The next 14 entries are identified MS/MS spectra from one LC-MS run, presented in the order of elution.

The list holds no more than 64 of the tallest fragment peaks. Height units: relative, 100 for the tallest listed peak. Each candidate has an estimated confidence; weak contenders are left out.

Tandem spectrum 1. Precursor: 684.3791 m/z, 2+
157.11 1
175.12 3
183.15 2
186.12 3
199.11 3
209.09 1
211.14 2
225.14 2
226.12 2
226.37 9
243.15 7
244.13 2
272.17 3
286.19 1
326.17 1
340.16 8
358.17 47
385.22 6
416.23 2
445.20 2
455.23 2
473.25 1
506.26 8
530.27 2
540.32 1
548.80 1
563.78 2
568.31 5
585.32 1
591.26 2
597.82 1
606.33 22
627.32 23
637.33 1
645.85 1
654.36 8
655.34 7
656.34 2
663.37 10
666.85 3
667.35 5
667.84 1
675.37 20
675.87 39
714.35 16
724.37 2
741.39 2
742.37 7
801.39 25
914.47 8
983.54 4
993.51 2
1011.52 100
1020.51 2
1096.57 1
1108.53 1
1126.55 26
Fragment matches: 157.11 y(1)-H2O; 175.12 y(1); 272.17 y(2); 385.22 b(3); 548.80 b(10)^2+; 606.33 y(11)^2+; 675.37 parent-H2O^2+; 675.87 parent-NH3^2+; 724.37 b(6)-NH3; 741.39 b(6); 983.54 y(9)
Sequences that fit:
#1 RLDINEGAARPR, probability 90%
Elemental formula: C56H98N22O18 | Monoisotopic mass: 1366.7429 Da | Cleavages seen: 5 of 11 | Protein's organism: Homo sapiens | Observed mass: 1366.744 Da
Apparently also in the isolation window: GGKDPLSSPGGPGSR [z=2] - 243.15 b(3); 358.17 b(4); 416.23 y(4); 455.23 b(5); 473.25 y(5); 530.27 y(6); 568.31 b(6); 627.32 y(7); 655.34 b(7); 714.35 y(8); 742.37 b(8); 801.39 y(9); 914.47 y(10); 1011.52 y(11); 1126.55 y(12)

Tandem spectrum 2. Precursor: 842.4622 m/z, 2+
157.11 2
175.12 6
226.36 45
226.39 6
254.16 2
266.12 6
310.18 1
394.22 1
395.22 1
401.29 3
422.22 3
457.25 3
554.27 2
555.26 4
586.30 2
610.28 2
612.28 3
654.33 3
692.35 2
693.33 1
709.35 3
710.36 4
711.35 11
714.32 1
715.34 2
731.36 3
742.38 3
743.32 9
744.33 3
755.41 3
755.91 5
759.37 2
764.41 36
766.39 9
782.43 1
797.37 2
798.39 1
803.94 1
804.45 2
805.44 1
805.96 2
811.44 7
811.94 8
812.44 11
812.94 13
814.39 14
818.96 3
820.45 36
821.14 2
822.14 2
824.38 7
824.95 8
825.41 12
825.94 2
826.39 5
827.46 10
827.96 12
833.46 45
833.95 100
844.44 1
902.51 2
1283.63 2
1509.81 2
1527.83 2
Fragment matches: 157.11 y(1)-H2O; 175.12 y(1); 254.16 b(2); 394.22 y(7)-H2O^2+; 401.29 y(3); 755.41 b(14)^2+; 755.91 y(14)-NH3^2+; 764.41 y(14)^2+; 782.43 b(7); 805.44 y(7); 833.46 parent-H2O^2+; 833.95 parent-NH3^2+; 902.51 y(8); 1283.63 b(12); 1509.81 b(14); 1527.83 y(14)
Sequences that fit:
#1 RPTSSPRPTSSELLR, probability 90%
Elemental formula: C70H122N24O24 | Monoisotopic mass: 1682.9064 Da | Cleavages seen: 6 of 14 | Protein's organism: Homo sapiens | Observed mass: 1682.910 Da

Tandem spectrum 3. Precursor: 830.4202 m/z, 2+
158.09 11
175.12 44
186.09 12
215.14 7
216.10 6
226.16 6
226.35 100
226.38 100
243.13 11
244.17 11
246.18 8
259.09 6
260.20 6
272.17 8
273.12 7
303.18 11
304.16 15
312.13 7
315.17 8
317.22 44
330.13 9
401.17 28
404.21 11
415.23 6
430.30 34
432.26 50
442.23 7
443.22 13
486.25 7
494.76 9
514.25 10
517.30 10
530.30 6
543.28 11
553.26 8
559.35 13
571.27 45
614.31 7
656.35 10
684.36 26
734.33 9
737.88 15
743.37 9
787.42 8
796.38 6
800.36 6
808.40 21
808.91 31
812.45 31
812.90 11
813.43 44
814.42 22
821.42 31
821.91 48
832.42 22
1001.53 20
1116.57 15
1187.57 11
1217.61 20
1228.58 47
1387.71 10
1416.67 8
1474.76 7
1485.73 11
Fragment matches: 158.09 y(1)-NH3; 175.12 y(1); 401.17 PTSD internal; 415.23 y(4)-NH3; 432.26 y(4); 486.25 y(9)-NH3^2+; 494.76 y(9)^2+; 514.25 PSLSE internal; 543.28 b(6); 743.37 b(15)^2+; 814.42 y(8)-H2O; 821.42 parent-H2O^2+; 821.91 parent-NH3^2+; 832.42 y(8); 1187.57 y(11)-NH3; 1228.58 b(12); 1387.71 y(13)-NH3; 1485.73 b(15)
Sequences that fit:
#1 TGPSLSERPTSDSVAR, probability 90%
Elemental formula: C67H114N22O27 | Monoisotopic mass: 1658.8224 Da | Cleavages seen: 5 of 15 | Protein's organism: Homo sapiens | Observed mass: 1658.826 Da

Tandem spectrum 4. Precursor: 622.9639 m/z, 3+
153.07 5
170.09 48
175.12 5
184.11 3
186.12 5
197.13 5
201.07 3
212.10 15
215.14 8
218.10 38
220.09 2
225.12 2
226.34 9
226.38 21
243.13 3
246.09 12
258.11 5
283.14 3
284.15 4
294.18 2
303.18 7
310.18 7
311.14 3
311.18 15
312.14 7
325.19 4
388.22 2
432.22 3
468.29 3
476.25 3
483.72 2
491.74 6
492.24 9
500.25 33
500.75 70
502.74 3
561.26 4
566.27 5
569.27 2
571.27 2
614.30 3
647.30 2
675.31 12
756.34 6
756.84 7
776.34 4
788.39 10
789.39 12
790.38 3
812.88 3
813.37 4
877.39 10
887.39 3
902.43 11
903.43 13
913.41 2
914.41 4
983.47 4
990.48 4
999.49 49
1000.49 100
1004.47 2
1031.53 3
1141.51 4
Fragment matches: 175.12 y(1); 215.14 a(2); 225.12 b(2)-H2O; 243.13 b(2); 491.74 y(8)-H2O^2+; 569.27 y(9)^2+; 756.34 y(13)^2+; 756.84 y(13)^2+ 13C; 812.88 y(14)^2+; 813.37 y(14)^2+ 13C; 887.39 y(7)
Sequences that fit:
#1 ELLSDTAHLNETHC(cam)AR, probability 90%
Elemental formula: C76H123N25O28S | Monoisotopic mass: 1865.8690 Da | Cleavages seen: 5 of 15 | Protein's organism: Homo sapiens | Observed mass: 1865.870 Da

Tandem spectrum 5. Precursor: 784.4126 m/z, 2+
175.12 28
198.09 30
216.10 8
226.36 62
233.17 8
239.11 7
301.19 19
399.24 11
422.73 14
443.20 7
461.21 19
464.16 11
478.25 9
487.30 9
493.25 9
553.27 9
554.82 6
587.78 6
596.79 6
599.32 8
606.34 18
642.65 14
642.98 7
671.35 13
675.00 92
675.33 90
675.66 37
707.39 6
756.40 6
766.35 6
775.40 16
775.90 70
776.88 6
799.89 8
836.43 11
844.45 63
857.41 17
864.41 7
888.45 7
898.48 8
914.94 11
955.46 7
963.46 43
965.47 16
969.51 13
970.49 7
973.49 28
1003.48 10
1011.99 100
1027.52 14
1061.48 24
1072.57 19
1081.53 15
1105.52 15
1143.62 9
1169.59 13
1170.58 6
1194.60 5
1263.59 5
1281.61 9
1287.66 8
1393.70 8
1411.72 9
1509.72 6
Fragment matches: 175.12 y(1); 399.24 b(3); 487.30 y(5); 599.32 b(5); 775.40 parent-H2O^2+; 775.90 parent-NH3^2+; 898.48 y(10); 969.51 y(11); 1081.53 b(11); 1169.59 y(13); 1194.60 b(12); 1281.61 y(14)-NH3; 1393.70 b(15); 1411.72 y(15)
Sequences that fit:
#1 RLEAEAGPAGELAGAR, probability 90%
Elemental formula: C65H110N22O23 | Monoisotopic mass: 1566.8114 Da | Cleavages seen: 7 of 15 | Protein's organism: Homo sapiens | Observed mass: 1566.811 Da
Apparently also in the isolation window: HNQIITEETGSAVEPSDEIKR [z=3] - 493.25 b(4); 606.34 b(5); 707.39 b(6); 836.43 b(7); 844.45 y(7); 965.47 b(8); 973.49 y(8); 1072.57 y(9); 1509.72 b(14)

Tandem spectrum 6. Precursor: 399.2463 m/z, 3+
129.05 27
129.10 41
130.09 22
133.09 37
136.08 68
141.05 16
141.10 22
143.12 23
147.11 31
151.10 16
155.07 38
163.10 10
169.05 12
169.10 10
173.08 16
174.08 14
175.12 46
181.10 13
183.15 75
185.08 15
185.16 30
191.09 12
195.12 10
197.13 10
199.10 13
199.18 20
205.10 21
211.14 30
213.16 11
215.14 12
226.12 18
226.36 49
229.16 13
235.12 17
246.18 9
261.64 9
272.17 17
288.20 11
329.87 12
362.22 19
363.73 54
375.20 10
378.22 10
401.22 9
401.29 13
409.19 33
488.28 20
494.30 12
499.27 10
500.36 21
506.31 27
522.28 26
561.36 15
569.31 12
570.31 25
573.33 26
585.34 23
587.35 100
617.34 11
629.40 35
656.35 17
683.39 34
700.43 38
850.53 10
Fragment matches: 129.10 y(1)-H2O; 130.09 y(1)-NH3; 147.11 y(1); 205.10 b(3)^2+; 229.16 y(2)-NH3; 246.18 y(2); 261.64 b(4)^2+; 409.19 b(3); 522.28 b(4); 561.36 y(5)
Sequences that fit:
#1 RHDLLTTLVK, probability 90%
Elemental formula: C53H94N16O15 | Monoisotopic mass: 1194.7085 Da | Cleavages seen: 5 of 9 | Protein's organism: Homo sapiens | Observed mass: 1194.717 Da

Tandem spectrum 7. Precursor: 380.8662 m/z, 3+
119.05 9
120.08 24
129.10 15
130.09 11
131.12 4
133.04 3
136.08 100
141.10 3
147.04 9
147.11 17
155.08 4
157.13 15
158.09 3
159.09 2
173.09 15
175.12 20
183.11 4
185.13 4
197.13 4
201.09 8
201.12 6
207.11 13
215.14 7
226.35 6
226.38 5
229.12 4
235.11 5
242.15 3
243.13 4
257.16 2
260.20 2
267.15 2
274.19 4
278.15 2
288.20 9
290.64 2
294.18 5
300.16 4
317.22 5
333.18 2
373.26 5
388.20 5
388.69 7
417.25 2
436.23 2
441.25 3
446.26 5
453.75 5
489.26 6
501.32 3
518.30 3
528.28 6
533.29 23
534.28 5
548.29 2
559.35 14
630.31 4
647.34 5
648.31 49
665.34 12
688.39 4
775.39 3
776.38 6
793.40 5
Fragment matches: 120.08 immonium F; 129.10 y(1)-H2O; 130.09 y(1)-NH3; 147.11 y(1); 207.11 a(2); 235.11 b(2); 260.20 y(2); 333.18 y(5)^2+; 388.20 y(6)-H2O^2+; 388.69 y(6)-NH3^2+; 453.75 y(7)^2+; 647.34 y(5)-H2O; 648.31 y(5)-NH3; 665.34 y(5); 775.39 y(6)-H2O; 776.38 y(6)-NH3; 793.40 y(6)
Sequences that fit:
#1 FSLQFEELK, probability 90%
Elemental formula: C54H81N11O16 | Monoisotopic mass: 1139.5863 Da | Cleavages seen: 5 of 8 | Protein's organism: Homo sapiens | Observed mass: 1139.577 Da

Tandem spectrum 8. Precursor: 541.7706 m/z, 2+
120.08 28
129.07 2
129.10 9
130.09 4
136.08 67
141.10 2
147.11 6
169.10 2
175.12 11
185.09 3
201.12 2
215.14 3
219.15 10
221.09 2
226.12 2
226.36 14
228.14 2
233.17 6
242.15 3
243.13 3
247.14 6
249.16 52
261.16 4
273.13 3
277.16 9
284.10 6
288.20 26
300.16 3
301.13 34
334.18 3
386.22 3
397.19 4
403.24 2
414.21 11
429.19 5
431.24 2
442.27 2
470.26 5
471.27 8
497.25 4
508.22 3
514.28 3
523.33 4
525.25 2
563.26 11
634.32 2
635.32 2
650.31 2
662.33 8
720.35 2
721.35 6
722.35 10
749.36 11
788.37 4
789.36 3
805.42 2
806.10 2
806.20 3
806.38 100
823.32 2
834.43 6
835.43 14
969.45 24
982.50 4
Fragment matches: 136.08 immonium Y; 175.12 y(1); 221.09 YG internal; 249.16 a(2); 277.16 b(2); 288.20 y(2); 334.18 b(3); 563.26 y(4); 662.33 y(5); 749.36 y(6); 788.37 y(7)-H2O; 789.36 y(7)-NH3; 806.38 y(7); 969.45 y(8)
Sequences that fit:
#1 LYGSVC(cam)DLR, probability 99%
Elemental formula: C46H75N13O15S | Monoisotopic mass: 1081.5226 Da | Cleavages seen: 7 of 8 | Protein's organism: Homo sapiens | Observed mass: 1081.527 Da

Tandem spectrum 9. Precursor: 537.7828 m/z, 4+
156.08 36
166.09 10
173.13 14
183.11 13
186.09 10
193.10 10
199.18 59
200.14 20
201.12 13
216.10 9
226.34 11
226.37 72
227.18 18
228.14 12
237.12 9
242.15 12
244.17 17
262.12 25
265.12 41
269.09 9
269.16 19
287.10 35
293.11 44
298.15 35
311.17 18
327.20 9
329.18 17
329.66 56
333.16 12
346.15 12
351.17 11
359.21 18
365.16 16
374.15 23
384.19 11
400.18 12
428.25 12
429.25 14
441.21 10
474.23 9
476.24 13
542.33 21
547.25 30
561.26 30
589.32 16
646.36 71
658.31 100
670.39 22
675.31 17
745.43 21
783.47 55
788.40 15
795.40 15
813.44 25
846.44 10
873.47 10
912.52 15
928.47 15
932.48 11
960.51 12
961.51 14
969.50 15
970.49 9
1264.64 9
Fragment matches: 199.18 a(2); 227.18 b(2); 228.14 LGG internal; 262.12 GGF internal; 329.66 y(6)^2+; 333.16 GGFA internal; 359.21 y(3); 474.23 y(4); 561.26 y(5); 658.31 y(6); 795.40 y(14)^2+; 969.50 y(9)
Sequences that fit:
#1 ILGGFAPEHKEPTLPSDSPR, probability 90%
Elemental formula: C96H150N26O30 | Monoisotopic mass: 2147.1011 Da | Cleavages seen: 7 of 19 | Protein's organism: Homo sapiens | Observed mass: 2147.102 Da

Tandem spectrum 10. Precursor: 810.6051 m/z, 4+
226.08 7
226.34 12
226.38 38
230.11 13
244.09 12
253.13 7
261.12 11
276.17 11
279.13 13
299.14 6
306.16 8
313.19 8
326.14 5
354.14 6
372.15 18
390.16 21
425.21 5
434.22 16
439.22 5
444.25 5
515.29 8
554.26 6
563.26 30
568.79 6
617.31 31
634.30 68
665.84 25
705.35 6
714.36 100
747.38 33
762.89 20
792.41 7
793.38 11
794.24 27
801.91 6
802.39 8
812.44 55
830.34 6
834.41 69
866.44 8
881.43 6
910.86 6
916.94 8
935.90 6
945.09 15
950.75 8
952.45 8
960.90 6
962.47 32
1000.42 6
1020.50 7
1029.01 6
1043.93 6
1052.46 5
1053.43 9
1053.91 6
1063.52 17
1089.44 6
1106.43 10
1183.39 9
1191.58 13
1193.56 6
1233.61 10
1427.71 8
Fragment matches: 230.11 GAT internal; 244.09 b(3)-H2O; 306.16 y(2); 313.19 PSK internal; 326.14 PGGN internal; 372.15 b(4)-H2O; 390.16 b(4); 425.21 PGGNV internal; 434.22 y(3); 554.26 PGGNVE internal; 563.26 y(4); 634.30 y(5); 747.38 y(6); 834.41 y(7); 910.86 b(18)^2+; 950.75 y(27)^3+; 962.47 y(8); 1020.50 y(20)-NH3^2+; 1029.01 y(20)^2+; 1053.43 b(21)^2+; 1063.52 y(9); 1183.39 b(11); 1191.58 y(11)
Sequences that fit:
#1 SSSQPSSC(cam)C(cam)SDPSKPGGNVEGATQSLAEQMR, probability 90%
Elemental formula: C126H207N41O53S3 | Monoisotopic mass: 3238.3925 Da | Cleavages seen: 13 of 30 | Protein's organism: Homo sapiens | Observed mass: 3238.391 Da

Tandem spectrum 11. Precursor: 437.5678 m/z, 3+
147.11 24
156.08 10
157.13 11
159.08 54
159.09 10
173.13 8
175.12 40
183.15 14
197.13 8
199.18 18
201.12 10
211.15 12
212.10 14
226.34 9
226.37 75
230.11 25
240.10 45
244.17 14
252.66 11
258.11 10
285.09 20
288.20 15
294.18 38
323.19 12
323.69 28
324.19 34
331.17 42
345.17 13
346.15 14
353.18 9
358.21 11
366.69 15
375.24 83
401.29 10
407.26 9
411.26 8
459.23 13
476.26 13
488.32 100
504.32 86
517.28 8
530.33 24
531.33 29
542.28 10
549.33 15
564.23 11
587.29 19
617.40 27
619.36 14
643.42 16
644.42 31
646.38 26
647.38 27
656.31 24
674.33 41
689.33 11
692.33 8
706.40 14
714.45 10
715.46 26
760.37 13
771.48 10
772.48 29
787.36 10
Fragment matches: 175.12 y(1); 288.20 y(2); 346.15 b(3)-H2O; 358.21 y(3)-NH3; 375.24 y(3); 459.23 b(4)-H2O; 476.26 PHLQ internal; 488.32 y(4); 587.29 b(5)-H2O; 619.36 y(5); 674.33 b(6)-H2O; 692.33 b(6); 706.40 y(6)
Sequences that fit:
#1 EPHLQSMLSLR, probability 99%
Elemental formula: C56H95N17O17S | Monoisotopic mass: 1309.6813 Da | Cleavages seen: 6 of 10 | Protein's organism: Homo sapiens | Observed mass: 1309.682 Da

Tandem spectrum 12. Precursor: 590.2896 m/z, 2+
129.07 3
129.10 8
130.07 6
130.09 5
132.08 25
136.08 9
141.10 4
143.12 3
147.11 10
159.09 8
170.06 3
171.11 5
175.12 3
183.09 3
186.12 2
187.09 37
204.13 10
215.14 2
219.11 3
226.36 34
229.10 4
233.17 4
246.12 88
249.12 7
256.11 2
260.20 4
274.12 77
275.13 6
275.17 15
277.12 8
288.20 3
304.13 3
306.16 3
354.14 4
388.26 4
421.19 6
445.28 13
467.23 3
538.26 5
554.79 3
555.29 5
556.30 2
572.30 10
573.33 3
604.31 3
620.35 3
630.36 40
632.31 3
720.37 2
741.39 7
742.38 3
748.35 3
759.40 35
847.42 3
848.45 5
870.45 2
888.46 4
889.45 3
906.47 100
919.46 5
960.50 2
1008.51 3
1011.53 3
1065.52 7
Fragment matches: 129.07 AG internal; 129.10 y(1)-H2O; 130.09 y(1)-NH3; 143.12 GL-CO internal; 147.11 y(1); 159.09 immonium W; 171.11 GL internal; 186.12 y(2)-H2O; 204.13 y(2); 246.12 a(2); 249.12 FE-CO internal; 256.11 b(2)-H2O; 274.12 b(2); 275.17 y(3); 277.12 FE internal; 388.26 y(4); 421.19 b(3); 445.28 y(5); 538.26 y(10)-NH3^2+; 556.30 y(6)-NH3; 573.33 y(6); 630.36 y(7); 741.39 y(8)-H2O; 759.40 y(8); 888.46 y(9)-H2O; 889.45 y(9)-NH3; 906.47 y(9)
Sequences that fit:
#1 SWFEGQGLAGK, probability 90%
Elemental formula: C54H78N14O16 | Monoisotopic mass: 1178.5720 Da | Cleavages seen: 9 of 10 | Protein's organism: Homo sapiens | Observed mass: 1178.565 Da

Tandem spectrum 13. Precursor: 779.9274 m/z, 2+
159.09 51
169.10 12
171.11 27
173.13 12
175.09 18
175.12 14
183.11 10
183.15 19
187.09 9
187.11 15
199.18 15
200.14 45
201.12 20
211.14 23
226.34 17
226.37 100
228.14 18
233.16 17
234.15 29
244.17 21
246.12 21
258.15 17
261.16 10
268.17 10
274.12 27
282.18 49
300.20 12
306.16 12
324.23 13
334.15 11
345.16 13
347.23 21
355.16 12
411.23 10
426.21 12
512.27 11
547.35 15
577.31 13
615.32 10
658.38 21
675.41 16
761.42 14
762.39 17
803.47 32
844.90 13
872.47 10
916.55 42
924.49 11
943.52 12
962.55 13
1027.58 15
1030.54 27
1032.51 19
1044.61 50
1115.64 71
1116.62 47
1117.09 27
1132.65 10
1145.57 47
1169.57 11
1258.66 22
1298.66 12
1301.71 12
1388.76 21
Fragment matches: 159.09 immonium W; 171.11 b(2); 234.15 y(2); 258.15 b(3); 345.16 SWA internal; 347.23 y(3); 426.21 b(4)-H2O; 547.35 y(5); 658.38 y(6)-NH3; 675.41 y(6); 803.47 y(7); 916.55 y(8); 1027.58 y(9)-NH3; 1044.61 y(9); 1115.64 y(10); 1301.71 y(11); 1388.76 y(12)
Sequences that fit:
#1 AVSWAQLQQSILSK, probability 90%
Elemental formula: C70H115N19O21 | Monoisotopic mass: 1557.8515 Da | Cleavages seen: 10 of 13 | Protein's organism: Homo sapiens | Observed mass: 1557.840 Da
Apparently also in the isolation window: VSLLDGTDVSVDLPK [z=2] - 187.11 b(2); 244.17 y(2); 872.47 y(8); 1030.54 y(10); 1145.57 y(11); 1258.66 y(12)

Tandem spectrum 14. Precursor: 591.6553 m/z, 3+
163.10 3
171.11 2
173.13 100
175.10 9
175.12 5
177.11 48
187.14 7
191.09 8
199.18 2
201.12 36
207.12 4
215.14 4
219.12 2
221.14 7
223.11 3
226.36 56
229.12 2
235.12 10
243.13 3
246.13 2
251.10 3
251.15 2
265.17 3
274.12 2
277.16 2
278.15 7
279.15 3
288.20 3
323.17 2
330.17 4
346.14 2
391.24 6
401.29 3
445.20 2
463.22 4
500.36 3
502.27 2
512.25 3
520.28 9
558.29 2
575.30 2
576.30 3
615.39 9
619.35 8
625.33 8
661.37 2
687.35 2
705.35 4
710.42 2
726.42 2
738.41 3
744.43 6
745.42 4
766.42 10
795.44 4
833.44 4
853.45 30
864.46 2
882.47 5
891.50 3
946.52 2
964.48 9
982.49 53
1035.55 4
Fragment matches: 175.12 y(1); 288.20 y(2); 401.29 y(3); 500.36 y(4); 512.25 b(4); 615.39 y(5); 625.33 b(5); 726.42 y(6)-H2O; 738.41 b(6); 744.43 y(6); 795.44 b(7); 864.46 b(8)-H2O; 882.47 b(8); 891.50 y(7); 1035.55 y(9)
Sequences that fit:
#1 ERPELLGSFEDVLIR, probability 90%
Elemental formula: C79H129N21O25 | Monoisotopic mass: 1771.9468 Da | Cleavages seen: 11 of 14 | Protein's organism: Homo sapiens | Observed mass: 1771.944 Da
Apparently also in the isolation window: SLESFVELMK [z=2] - 201.12 b(2); 278.15 y(2); 330.17 b(3); 391.24 y(3); 520.28 y(4); 619.35 y(5); 766.42 y(6); 853.45 y(7); 982.49 y(8)

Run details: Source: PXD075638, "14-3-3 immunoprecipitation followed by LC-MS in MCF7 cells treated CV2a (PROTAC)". Origin (species): Homo sapiens. Recorded for this sample: strain: MCF7; material: cells; extract: pan-14-3-3 immunoprecipitation. The enzyme used for digestion was trypsin. Run on Orbitrap Exploris 480, fragmented with HCD.